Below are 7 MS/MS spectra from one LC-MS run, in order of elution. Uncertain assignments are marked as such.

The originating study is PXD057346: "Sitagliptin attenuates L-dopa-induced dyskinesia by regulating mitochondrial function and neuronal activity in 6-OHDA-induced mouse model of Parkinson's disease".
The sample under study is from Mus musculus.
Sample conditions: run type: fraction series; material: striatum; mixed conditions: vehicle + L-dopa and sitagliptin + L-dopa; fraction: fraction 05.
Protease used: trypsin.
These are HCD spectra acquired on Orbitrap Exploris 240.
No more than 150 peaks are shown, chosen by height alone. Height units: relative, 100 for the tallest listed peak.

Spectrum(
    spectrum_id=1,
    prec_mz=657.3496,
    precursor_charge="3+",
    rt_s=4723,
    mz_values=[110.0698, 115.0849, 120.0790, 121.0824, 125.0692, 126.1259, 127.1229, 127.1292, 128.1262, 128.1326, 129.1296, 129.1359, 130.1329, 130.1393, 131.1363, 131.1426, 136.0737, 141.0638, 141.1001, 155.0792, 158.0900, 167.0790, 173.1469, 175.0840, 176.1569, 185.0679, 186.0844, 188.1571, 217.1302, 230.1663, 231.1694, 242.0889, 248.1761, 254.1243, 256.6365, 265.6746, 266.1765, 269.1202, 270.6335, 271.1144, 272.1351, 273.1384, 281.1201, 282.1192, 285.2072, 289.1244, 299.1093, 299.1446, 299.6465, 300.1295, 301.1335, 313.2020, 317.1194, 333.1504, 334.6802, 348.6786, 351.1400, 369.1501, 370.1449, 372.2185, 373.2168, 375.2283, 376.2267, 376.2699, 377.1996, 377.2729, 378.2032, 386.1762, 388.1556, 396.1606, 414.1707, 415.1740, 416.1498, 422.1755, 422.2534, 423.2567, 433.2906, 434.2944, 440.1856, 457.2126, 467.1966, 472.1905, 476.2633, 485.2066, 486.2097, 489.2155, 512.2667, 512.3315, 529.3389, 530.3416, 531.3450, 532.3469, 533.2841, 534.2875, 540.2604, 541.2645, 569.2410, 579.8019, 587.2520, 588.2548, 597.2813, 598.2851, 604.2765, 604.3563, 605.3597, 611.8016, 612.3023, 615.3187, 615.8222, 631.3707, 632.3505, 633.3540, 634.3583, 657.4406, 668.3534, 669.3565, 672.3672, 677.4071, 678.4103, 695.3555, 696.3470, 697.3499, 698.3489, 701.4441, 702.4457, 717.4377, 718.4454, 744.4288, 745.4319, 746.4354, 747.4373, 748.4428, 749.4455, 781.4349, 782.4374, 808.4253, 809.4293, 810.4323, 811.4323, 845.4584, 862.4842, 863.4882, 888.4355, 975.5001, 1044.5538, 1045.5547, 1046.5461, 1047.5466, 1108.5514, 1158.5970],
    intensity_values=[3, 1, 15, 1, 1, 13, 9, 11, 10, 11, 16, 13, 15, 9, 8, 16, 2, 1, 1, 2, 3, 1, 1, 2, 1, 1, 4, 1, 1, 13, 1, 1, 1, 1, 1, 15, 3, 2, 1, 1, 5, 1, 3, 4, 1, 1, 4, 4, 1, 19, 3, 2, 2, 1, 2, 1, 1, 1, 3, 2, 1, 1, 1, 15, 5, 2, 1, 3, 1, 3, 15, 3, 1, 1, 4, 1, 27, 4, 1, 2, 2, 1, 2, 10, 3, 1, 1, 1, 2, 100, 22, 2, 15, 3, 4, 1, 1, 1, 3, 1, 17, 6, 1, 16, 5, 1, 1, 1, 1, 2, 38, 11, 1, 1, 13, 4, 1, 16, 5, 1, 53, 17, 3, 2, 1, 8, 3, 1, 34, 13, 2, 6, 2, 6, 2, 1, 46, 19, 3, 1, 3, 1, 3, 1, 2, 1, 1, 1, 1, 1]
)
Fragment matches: 376.2699 [y1 +K[TMT6plex]], 433.2906 [y2 +G], 530.3416 [y3 +P], 265.6746 [y3^2+], 677.4071 [y4 +F], 748.4428 [y5 +A], 862.4842 [y6 +N], 377.1996 [b1 +[TMT6plex]-M[Oxidation]], 540.2604 [b2 +Y], 597.2813 [b3 +G], 696.3470 [b4 +V], 809.4293 [b5 +L], 1108.5514 [b7 +PW[Oxidation]], 512.3315 [y3-18], 845.4584 [y6-17], 476.2633 [b2-64], 533.2841 [b3-64], 632.3505 [b4-64], 745.4319 [b5-64], 1044.5538 [b7-64], 1158.5970 [b8-64], 512.2667 [a2], 668.3534 [a4], 781.4349 [a5], 155.0792 [int. PG], 158.0900 [int. NA-28], 186.0844 [int. NA], 272.1351 [int. PW[Oxidation]-28], 289.1244 [int. W[Oxidation]N-28], 300.1295 [int. PW[Oxidation]], 317.1194 [int. W[Oxidation]N], 333.1504 [int. NAF], 388.1556 [int. W[Oxidation]NA], 414.1707 [int. PW[Oxidation]N], 485.2066 [int. PW[Oxidation]NA], 120.0790 [Imm-F], 136.0737 [Imm-Y], 230.1663 [tag ion], 126.1259 [reporter ion], 127.1229 [reporter ion], 127.1292 [reporter ion], 128.1262 [reporter ion], 128.1326 [reporter ion], 129.1296 [reporter ion], 129.1359 [reporter ion], 130.1329 [reporter ion], 130.1393 [reporter ion], 131.1363 [reporter ion], 131.1426 [reporter ion], 121.0824 [Imm-F 13C], 231.1694 [tag ion 13C], 266.1765 [y3^2+ 13C], 273.1384 [int. PW[Oxidation]-28 13C], 301.1335 [int. PW[Oxidation] 13C], 377.2729 [y1 13C], 378.2032 [b1 13C], 415.1740 [int. PW[Oxidation]N 13C], 434.2944 [y2 13C], 486.2097 [int. PW[Oxidation]NA 13C], 531.3450 [y3 13C], 532.3469 [y3 13C2], 534.2875 [b3-64 13C], 541.2645 [b2 13C], 598.2851 [b3 13C], 633.3540 [b4-64 13C], 634.3583 [b4-64 13C2], 669.3565 [a4 13C], 678.4103 [y4 13C], 697.3499 [b4 13C], 698.3489 [b4 13C2], 746.4354 [b5-64 13C], 747.4373 [b5-64 13C2], 749.4455 [y5 13C], 782.4374 [a5 13C], 810.4323 [b5 13C], 811.4323 [b5 13C2], 863.4882 [y6 13C], 1045.5547 [b7-64 13C]
Peptide candidates: {"[TMT6plex]-M[Oxidation]YGVLPW[Oxidation]NAFPGK[TMT6plex]": "70%"}

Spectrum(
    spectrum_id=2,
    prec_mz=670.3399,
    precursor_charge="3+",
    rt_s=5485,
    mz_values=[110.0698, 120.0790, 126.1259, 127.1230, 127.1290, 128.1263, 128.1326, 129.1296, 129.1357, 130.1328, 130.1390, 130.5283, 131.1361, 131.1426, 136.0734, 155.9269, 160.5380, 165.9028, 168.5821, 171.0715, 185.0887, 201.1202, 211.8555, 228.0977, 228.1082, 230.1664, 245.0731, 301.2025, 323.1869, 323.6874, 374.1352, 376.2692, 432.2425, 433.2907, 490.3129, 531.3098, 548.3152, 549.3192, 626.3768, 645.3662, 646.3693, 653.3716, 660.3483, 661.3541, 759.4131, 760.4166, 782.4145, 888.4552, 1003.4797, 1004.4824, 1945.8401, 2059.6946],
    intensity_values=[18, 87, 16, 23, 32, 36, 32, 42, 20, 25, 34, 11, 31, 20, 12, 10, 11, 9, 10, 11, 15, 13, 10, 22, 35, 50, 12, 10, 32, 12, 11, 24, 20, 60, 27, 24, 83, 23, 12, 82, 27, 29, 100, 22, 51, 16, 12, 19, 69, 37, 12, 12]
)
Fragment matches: 376.2692 [y1 +K[TMT6plex]], 433.2907 [y2 +G], 548.3152 [y3 +N[Deamidated]], 645.3662 [y4 +P], 323.1869 [y4^2+], 301.2025 [b1 +[TMT6plex]-A], 432.2425 [b2 +M], 531.3098 [b3 +V], 660.3483 [b4 +E], 759.4131 [b5 +V], 888.4552 [b6 +E], 1003.4797 [b7 +D], 245.0731 [int. ED], 120.0790 [Imm-F], 230.1664 [tag ion], 126.1259 [reporter ion], 127.1230 [reporter ion], 127.1290 [reporter ion], 128.1263 [reporter ion], 128.1326 [reporter ion], 129.1296 [reporter ion], 129.1357 [reporter ion], 130.1328 [reporter ion], 130.1390 [reporter ion], 131.1361 [reporter ion], 131.1426 [reporter ion], 323.6874 [y4^2+ 13C], 549.3192 [y3 13C], 646.3693 [y4 13C], 661.3541 [b4 13C], 760.4166 [b5 13C], 1004.4824 [b7 13C]
Peptide candidates: {"[TMT6plex]-AMVEVEDFVDPN[Deamidated]GK[TMT6plex]": "90%"}
Modifications: a TMT 6/10/11-plex tag on the N-terminus, deamidation on N12 and a TMT 6/10/11-plex tag on K14 | Molecular formula: C83[13C]8H143N17[15N]2O29S

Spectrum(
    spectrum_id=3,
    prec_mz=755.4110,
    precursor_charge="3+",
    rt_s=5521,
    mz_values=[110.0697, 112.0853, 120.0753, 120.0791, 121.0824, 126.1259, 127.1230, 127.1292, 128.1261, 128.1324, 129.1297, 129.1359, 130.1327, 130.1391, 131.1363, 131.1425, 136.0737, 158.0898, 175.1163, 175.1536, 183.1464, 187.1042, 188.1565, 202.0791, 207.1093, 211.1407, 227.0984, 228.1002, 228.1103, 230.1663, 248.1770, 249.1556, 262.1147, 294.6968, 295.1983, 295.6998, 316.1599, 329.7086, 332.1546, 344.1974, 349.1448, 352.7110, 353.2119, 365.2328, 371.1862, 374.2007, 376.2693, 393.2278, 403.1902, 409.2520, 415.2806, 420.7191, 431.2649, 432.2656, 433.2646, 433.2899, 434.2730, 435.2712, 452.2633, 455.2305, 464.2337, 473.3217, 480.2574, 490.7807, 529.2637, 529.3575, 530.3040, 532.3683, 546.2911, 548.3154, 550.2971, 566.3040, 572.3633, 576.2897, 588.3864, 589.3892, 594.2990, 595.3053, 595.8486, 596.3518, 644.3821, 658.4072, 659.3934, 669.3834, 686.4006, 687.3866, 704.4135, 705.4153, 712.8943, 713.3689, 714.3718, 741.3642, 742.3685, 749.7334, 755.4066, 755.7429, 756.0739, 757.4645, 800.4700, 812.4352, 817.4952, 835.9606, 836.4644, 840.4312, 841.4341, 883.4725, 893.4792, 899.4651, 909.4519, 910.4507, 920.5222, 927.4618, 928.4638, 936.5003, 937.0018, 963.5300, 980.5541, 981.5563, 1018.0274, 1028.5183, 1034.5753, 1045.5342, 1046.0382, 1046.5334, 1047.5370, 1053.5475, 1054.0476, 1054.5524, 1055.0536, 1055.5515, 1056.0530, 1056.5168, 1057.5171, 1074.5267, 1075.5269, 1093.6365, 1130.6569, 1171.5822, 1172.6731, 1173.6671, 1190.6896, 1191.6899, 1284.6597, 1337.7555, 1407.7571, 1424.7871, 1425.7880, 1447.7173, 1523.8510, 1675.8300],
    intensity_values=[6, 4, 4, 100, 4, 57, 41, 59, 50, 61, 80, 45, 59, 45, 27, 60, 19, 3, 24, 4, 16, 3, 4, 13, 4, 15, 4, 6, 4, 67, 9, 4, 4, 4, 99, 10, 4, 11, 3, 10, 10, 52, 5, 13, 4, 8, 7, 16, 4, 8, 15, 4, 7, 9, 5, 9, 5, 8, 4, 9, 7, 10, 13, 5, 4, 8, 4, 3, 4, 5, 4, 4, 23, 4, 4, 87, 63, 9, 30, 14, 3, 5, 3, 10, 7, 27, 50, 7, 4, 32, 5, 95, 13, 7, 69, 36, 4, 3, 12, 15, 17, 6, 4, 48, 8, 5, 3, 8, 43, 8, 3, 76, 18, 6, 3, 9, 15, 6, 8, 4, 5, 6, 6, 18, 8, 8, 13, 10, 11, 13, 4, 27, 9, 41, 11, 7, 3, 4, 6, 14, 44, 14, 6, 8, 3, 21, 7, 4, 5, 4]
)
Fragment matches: 175.1163 [y1 +R], 532.3683 [y2 +K[TMT6plex]], 589.3892 [y3 +G], 295.1983 [y3^2+], 704.4135 [y4 +N[Deamidated]], 352.7110 [y4^2+], 817.4952 [y5 +L], 409.2520 [y5^2+], 980.5541 [y6 +Y], 490.7807 [y6^2+], 1093.6365 [y7 +L], 1190.6896 [y8 +P], 595.8486 [y8^2+], 1337.7555 [y9 +F], 669.3834 [y9^2+], 1424.7871 [y10 +S], 712.8943 [y10^2+], 1523.8510 [y11 +V], 835.9606 [y12^2+ +F], 936.5003 [y14^2+ +SN], 393.2278 [b1 +[TMT6plex]-Y], 480.2574 [b2 +S], 594.2990 [b3 +N], 741.3642 [b4 +F], 840.4312 [b5 +V], 927.4618 [b6 +S], 1074.5267 [b7 +F], 1171.5822 [b8 +P], 1284.6597 [b9 +L], 1447.7173 [b10 +Y], 1675.8300 [b12 +LN[Deamidated]], 158.0898 [y1-17], 572.3633 [y3-17], 686.4006 [y4-18], 687.3866 [y4-17], 344.1974 [y4-17^2+], 800.4700 [y5-17], 963.5300 [y6-17], 1173.6671 [y8-17], 1407.7571 [y10-17], 576.2897 [b3-18], 909.4519 [b6-18], 1056.5168 [b7-18], 365.2328 [a1], 452.2633 [a2], 566.3040 [a3], 713.3689 [a4], 812.4352 [a5], 899.4651 [a6], 1046.5334 [a7], 749.7334 [precursor-17^3+], 755.4066 [precursor^3+], 183.1464 [int. PL-28], 187.1042 [int. VS], 202.0791 [int. SN], 211.1407 [int. PL], 262.1147 [int. NF], 332.1546 [int. SFP], 349.1448 [int. SNF], 374.2007 [int. PLY], 415.2806 [int. GK[TMT6plex]], 530.3040 [int. N[Deamidated]GK[TMT6plex]], 112.0853 [Imm-R-17], 120.0791 [Imm-F], 136.0737 [Imm-Y], 230.1663 [tag ion], 126.1259 [reporter ion], 127.1230 [reporter ion], 127.1292 [reporter ion], 128.1261 [reporter ion], 128.1324 [reporter ion], 129.1297 [reporter ion], 129.1359 [reporter ion], 130.1327 [reporter ion], 130.1391 [reporter ion], 131.1363 [reporter ion], 131.1425 [reporter ion], 121.0824 [Imm-F 13C], 295.6998 [y3^2+ 13C], 353.2119 [y4^2+ 13C], 595.3053 [b3 13C], 596.3518 [y8^2+ 13C], 705.4153 [y4 13C], 714.3718 [a4 13C], 742.3685 [b4 13C], 755.7429 [precursor^3+ 13C], 756.0739 [precursor^3+ 13C2], 836.4644 [y12^2+ 13C], 841.4341 [b5 13C], 910.4507 [b6-18 13C], 928.4638 [b6 13C], 937.0018 [y14^2+ 13C], 981.5563 [y6 13C], 1047.5370 [a7 13C], 1057.5171 [b7-18 13C], 1075.5269 [b7 13C], 1191.6899 [y8 13C], 1425.7880 [y10 13C]
Peptide candidates: {"[TMT6plex]-YSNFVSFPLYLN[Deamidated]GK[TMT6plex]R": "99%"}
Modifications: a TMT 6/10/11-plex tag on the N-terminus, deamidation on N12 and a TMT 6/10/11-plex tag on K14 | Molecular formula: C102[13C]8H164N22[15N]2O27

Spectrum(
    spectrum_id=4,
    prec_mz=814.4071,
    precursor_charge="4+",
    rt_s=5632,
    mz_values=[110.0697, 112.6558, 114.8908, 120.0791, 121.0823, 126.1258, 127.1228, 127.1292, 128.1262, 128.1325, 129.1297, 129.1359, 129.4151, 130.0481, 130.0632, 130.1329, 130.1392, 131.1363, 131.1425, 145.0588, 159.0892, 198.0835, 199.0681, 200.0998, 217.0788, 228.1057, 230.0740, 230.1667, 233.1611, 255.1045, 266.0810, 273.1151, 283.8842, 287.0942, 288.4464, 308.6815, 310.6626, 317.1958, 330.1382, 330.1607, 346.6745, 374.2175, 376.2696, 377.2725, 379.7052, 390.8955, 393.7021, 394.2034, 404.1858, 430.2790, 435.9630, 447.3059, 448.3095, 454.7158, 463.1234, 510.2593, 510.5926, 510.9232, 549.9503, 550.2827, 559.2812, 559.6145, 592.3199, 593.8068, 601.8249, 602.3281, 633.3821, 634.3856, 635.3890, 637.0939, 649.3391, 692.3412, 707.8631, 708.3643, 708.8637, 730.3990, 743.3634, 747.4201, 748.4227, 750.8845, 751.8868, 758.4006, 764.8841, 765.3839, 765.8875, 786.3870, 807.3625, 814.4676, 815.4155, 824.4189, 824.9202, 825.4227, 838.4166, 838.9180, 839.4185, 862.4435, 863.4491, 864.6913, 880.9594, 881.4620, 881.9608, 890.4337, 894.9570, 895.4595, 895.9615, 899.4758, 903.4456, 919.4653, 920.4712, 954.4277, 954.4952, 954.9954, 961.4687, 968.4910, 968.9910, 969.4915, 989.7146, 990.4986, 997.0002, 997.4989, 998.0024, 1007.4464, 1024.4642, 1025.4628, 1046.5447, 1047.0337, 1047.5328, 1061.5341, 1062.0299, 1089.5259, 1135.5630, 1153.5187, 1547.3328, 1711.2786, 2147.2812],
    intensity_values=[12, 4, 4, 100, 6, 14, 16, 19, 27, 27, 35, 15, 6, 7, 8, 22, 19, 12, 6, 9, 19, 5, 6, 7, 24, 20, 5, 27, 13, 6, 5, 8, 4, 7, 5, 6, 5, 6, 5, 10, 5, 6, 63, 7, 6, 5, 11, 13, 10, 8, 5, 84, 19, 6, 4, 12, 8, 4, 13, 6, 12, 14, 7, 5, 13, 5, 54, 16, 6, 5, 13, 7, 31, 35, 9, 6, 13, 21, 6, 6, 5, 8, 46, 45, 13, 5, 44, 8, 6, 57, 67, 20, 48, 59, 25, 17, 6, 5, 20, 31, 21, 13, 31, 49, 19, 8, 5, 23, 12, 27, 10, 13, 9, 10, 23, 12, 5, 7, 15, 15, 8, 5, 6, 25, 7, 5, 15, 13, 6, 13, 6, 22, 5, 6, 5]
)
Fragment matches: 376.2696 [y1 +K[TMT6plex]], 447.3059 [y2 +A], 633.3821 [y3 +W], 317.1958 [y3^2+], 747.4201 [y4 +N], 862.4435 [y5 +N[Deamidated]], 919.4653 [y6 +G], 990.4986 [y7 +A], 1047.5328 [y8 +G], 374.2175 [b2 +[TMT6plex]-SG], 592.3199 [b4 +AF], 649.3391 [b5 +G], 393.7021 [b6^2+ +H], 899.4758 [b7 +L], 1046.5447 [b8 +F], 601.8249 [b9^2+ +R], 707.8631 [b11^2+ +PD], 764.8841 [b12^2+ +N], 510.2593 [b12^3+], 838.4166 [b13^2+ +F], 559.2812 [b13^3+], 894.9570 [b14^2+ +I], 968.4910 [b15^2+ +F], 997.0002 [b16^2+ +G], 430.2790 [y2-17], 308.6815 [y3-17^2+], 730.3990 [y4-17], 881.4620 [b7-18], 145.0588 [int. SG], 230.0740 [int. DN], 255.1045 [int. GQS-18], 273.1151 [int. GQS], 287.0942 [int. GN[Deamidated]N], 330.1382 [int. GQSG], 110.0697 [Imm-H], 120.0791 [Imm-F], 159.0892 [Imm-W], 230.1667 [tag ion], 126.1258 [reporter ion], 127.1228 [reporter ion], 127.1292 [reporter ion], 128.1262 [reporter ion], 128.1325 [reporter ion], 129.1297 [reporter ion], 129.1359 [reporter ion], 130.1329 [reporter ion], 130.1392 [reporter ion], 131.1363 [reporter ion], 131.1425 [reporter ion], 121.0823 [Imm-F 13C], 377.2725 [y1 13C], 448.3095 [y2 13C], 510.5926 [b12^3+ 13C], 510.9232 [b12^3+ 13C2], 559.6145 [b13^3+ 13C], 602.3281 [b9^2+ 13C], 634.3856 [y3 13C], 635.3890 [y3 13C2], 708.3643 [b11^2+ 13C], 708.8637 [b11^2+ 13C2], 748.4227 [y4 13C], 765.3839 [b12^2+ 13C], 765.8875 [b12^2+ 13C2], 838.9180 [b13^2+ 13C], 839.4185 [b13^2+ 13C2], 863.4491 [y5 13C], 895.4595 [b14^2+ 13C], 895.9615 [b14^2+ 13C2], 920.4712 [y6 13C], 968.9910 [b15^2+ 13C], 969.4915 [b15^2+ 13C2], 997.4989 [b16^2+ 13C], 998.0024 [b16^2+ 13C2]
Peptide candidates: {"[TMT6plex]-SGAFGHLFRPDNFIFGQSGAGN[Deamidated]NWAK[TMT6plex]": "90%"}
Modifications: a TMT 6/10/11-plex tag on the N-terminus, deamidation on N22 and a TMT 6/10/11-plex tag on K26 | Molecular formula: C144[13C]8H218N38[15N]2O40

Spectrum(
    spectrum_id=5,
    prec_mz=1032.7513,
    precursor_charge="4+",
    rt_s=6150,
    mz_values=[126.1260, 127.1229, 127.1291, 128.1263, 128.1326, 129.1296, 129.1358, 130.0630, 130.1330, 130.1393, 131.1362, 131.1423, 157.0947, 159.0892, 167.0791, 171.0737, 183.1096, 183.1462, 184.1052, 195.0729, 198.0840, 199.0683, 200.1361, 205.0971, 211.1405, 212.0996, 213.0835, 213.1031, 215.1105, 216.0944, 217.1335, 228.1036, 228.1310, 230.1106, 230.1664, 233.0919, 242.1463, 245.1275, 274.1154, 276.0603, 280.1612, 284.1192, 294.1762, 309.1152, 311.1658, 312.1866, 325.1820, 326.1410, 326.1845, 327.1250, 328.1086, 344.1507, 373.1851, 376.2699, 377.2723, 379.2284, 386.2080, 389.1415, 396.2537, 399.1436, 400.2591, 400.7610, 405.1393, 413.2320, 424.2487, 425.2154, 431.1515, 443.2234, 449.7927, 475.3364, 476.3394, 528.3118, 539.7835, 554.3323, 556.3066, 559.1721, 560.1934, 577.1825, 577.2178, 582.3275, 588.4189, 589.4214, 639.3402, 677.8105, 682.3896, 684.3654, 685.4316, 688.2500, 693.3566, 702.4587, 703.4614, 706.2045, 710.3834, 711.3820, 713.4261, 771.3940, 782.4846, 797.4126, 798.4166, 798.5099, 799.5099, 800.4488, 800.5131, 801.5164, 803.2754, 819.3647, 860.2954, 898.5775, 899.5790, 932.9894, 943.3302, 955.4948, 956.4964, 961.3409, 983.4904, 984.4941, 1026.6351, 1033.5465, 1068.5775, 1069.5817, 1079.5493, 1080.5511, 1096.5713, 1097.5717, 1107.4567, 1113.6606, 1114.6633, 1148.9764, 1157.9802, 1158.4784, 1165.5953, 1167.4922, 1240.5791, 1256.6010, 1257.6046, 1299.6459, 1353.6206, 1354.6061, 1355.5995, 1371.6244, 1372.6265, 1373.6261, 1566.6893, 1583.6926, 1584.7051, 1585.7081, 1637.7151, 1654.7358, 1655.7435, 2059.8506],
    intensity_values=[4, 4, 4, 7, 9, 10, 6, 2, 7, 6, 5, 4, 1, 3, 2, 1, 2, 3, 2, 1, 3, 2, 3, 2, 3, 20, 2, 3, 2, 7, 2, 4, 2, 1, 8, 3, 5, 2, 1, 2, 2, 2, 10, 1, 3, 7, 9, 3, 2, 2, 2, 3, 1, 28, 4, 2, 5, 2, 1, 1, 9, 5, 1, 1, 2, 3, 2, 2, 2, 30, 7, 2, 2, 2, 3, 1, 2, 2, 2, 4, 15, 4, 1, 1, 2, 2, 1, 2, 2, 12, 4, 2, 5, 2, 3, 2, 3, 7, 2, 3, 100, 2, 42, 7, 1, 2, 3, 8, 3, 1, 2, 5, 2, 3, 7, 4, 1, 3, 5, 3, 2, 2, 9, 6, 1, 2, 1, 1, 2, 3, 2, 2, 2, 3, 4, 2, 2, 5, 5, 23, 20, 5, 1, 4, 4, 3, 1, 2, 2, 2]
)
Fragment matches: 376.2699 [y1 +K[TMT6plex]], 475.3364 [y2 +V], 588.4189 [y3 +I], 702.4587 [y4 +N], 799.5099 [y5 +P], 400.2591 [y5^2+], 898.5775 [y6 +V], 449.7927 [y6^2+], 1026.6351 [y7 +Q], 1113.6606 [y8 +S], 230.1106 [b2 +QT], 386.2080 [b3 +R], 582.3275 [b5 +PV], 710.3834 [b6 +Q], 797.4126 [b7 +S], 983.4904 [b8 +W], 1096.5713 [b9 +L], 1256.6010 [b10 +C[Carbamidomethyl]], 1371.6244 [b11 +D], 1583.6926 [b13 +PD], 1654.7358 [b14 +A], 685.4316 [y4-17], 782.4846 [y5-17], 212.0996 [b2-18], 213.0835 [b2-17], 693.3566 [b6-17], 1079.5493 [b9-17], 539.7835 [b9-18^2+], 1353.6206 [b11-18], 1354.6061 [b11-17], 1637.7151 [b14-17], 819.3647 [b14-17^2+], 1107.4567 [b19-17^2+], 1157.9802 [b20-17^2+], 554.3323 [a5], 682.3896 [a6], 955.4948 [a8], 1068.5775 [a9], 183.1462 [int. PL-28], 198.0840 [int. QS-18], 200.1361 [int. VQ-28], 205.0971 [int. TM-28], 211.1405 [int. PL], 216.0944 [int. QS], 217.1335 [int. ML-28], 228.1310 [int. VQ], 233.0919 [int. TM], 242.1463 [int. LQ], 245.1275 [int. ML], 274.1154 [int. SW], 276.0603 [int. C[Carbamidomethyl]D], 284.1192 [int. PDA], 294.1762 [int. TPL-18], 311.1658 [int. VPN], 312.1866 [int. TPL], 325.1820 [int. PVQ], 326.1410 [int. QSQ-18], 328.1086 [int. DPD], 344.1507 [int. QSQ], 373.1851 [int. MLQ], 389.1415 [int. LC[Carbamidomethyl]D], 399.1436 [int. DPDA], 405.1393 [int. M[Oxidation]EQ], 413.2320 [int. TPLT], 424.2487 [int. VPNI], 431.1515 [int. PDAM[Oxidation]], 443.2234 [int. PLTM], 556.3066 [int. PLTML], 560.1934 [int. PDAM[Oxidation]E], 684.3654 [int. PLTMLQ], 688.2500 [int. PDAM[Oxidation]EQ], 159.0892 [Imm-W], 230.1664 [tag ion], 126.1260 [reporter ion], 127.1229 [reporter ion], 127.1291 [reporter ion], 128.1263 [reporter ion], 128.1326 [reporter ion], 129.1296 [reporter ion], 129.1358 [reporter ion], 130.1330 [reporter ion], 130.1393 [reporter ion], 131.1362 [reporter ion], 131.1423 [reporter ion], 213.1031 [b2-18 13C], 326.1845 [int. PVQ 13C], 377.2723 [y1 13C], 400.7610 [y5^2+ 13C], 476.3394 [y2 13C], 589.4214 [y3 13C], 703.4614 [y4 13C], 711.3820 [b6 13C], 798.4166 [b7 13C], 800.5131 [y5 13C], 801.5164 [y5 13C2], 899.5790 [y6 13C], 956.4964 [a8 13C], 984.4941 [b8 13C], 1069.5817 [a9 13C], 1080.5511 [b9-17 13C], 1097.5717 [b9 13C], 1114.6633 [y8 13C], 1158.4784 [b20-17^2+ 13C], 1257.6046 [b10 13C], 1355.5995 [b11-17 13C], 1372.6265 [b11 13C], 1373.6261 [b11 13C2], 1584.7051 [b13 13C], 1585.7081 [b13 13C2], 1655.7435 [b14 13C]
Peptide candidates: {"QTRPVQSWLC[Carbamidomethyl]DPDAM[Oxidation]EQGDTPLTMLQSQVPNIVK[TMT6plex]": "45%", "QTRPVQSWLC[Carbamidomethyl]DPDAMEQGDTPLTM[Oxidation]LQSQVPNIVK[TMT6plex]": "40%"}

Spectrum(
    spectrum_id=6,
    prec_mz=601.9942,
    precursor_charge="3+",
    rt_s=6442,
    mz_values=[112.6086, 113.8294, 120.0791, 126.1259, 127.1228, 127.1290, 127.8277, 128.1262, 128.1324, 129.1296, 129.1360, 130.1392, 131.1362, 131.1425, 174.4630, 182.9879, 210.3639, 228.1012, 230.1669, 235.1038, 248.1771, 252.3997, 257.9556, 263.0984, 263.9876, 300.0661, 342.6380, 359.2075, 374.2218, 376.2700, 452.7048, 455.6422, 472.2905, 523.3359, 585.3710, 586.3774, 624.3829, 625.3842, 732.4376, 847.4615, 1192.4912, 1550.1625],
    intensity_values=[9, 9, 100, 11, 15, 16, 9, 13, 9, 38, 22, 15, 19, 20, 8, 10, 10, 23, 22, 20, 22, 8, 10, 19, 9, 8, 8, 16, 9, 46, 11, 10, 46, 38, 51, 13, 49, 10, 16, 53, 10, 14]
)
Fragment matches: 376.2700 [y1 +K[TMT6plex]], 523.3359 [y2 +F], 624.3829 [y3 +T], 359.2075 [b1 +[TMT6plex]-E], 472.2905 [b2 +L], 585.3710 [b3 +I], 732.4376 [b4 +F], 847.4615 [b5 +D], 235.1038 [int. FD-28], 263.0984 [int. FD], 120.0791 [Imm-F], 230.1669 [tag ion], 126.1259 [reporter ion], 127.1228 [reporter ion], 127.1290 [reporter ion], 128.1262 [reporter ion], 128.1324 [reporter ion], 129.1296 [reporter ion], 129.1360 [reporter ion], 130.1392 [reporter ion], 131.1362 [reporter ion], 131.1425 [reporter ion], 586.3774 [b3 13C], 625.3842 [y3 13C]
Peptide candidates: {"[TMT6plex]-ELIFDAN[Deamidated]FTFK[TMT6plex]": "90%"}
Modifications: a TMT 6/10/11-plex tag on the N-terminus, deamidation on N7 and a TMT 6/10/11-plex tag on K11 | Molecular formula: C81[13C]8H132N14[15N]2O23

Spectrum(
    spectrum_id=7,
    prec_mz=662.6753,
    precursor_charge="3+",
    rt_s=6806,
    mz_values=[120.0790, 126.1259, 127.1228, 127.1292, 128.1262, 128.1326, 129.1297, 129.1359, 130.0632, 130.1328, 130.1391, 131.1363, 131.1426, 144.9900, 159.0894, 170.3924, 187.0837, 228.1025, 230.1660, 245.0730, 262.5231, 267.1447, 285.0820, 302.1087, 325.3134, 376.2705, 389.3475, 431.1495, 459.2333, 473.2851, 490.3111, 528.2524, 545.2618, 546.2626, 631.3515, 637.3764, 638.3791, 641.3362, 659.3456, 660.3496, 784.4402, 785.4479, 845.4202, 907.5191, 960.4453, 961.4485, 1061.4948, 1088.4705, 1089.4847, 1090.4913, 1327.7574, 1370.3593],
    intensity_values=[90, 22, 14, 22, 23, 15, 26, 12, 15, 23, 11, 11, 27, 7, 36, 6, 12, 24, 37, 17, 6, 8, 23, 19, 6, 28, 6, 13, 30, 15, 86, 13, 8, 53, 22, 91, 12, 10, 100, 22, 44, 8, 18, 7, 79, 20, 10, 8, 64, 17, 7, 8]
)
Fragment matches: 376.2705 [y1 +K[TMT6plex]], 490.3111 [y2 +N], 637.3764 [y3 +F], 784.4402 [y4 +F], 459.2333 [b2 +[TMT6plex]-N[Deamidated]N], 546.2626 [b3 +S], 659.3456 [b4 +I], 845.4202 [b5 +W], 960.4453 [b6 +D], 1089.4847 [b7 +E], 473.2851 [y2-17], 528.2524 [b3-18], 641.3362 [b4-18], 631.3515 [a4], 1061.4948 [a7], 245.0730 [int. DE], 302.1087 [int. WD], 431.1495 [int. WDE], 120.0790 [Imm-F], 159.0894 [Imm-W], 230.1660 [tag ion], 126.1259 [reporter ion], 127.1228 [reporter ion], 127.1292 [reporter ion], 128.1262 [reporter ion], 128.1326 [reporter ion], 129.1297 [reporter ion], 129.1359 [reporter ion], 130.1328 [reporter ion], 130.1391 [reporter ion], 131.1363 [reporter ion], 131.1426 [reporter ion], 638.3791 [y3 13C], 660.3496 [b4 13C], 785.4479 [y4 13C], 961.4485 [b6 13C], 1090.4913 [b7 13C]
Peptide candidates: {"[TMT6plex]-N[Deamidated]NSIWDELFFNK[TMT6plex]": "55%", "[TMT6plex]-NN[Deamidated]SIWDELFFNK[TMT6plex]": "45%"}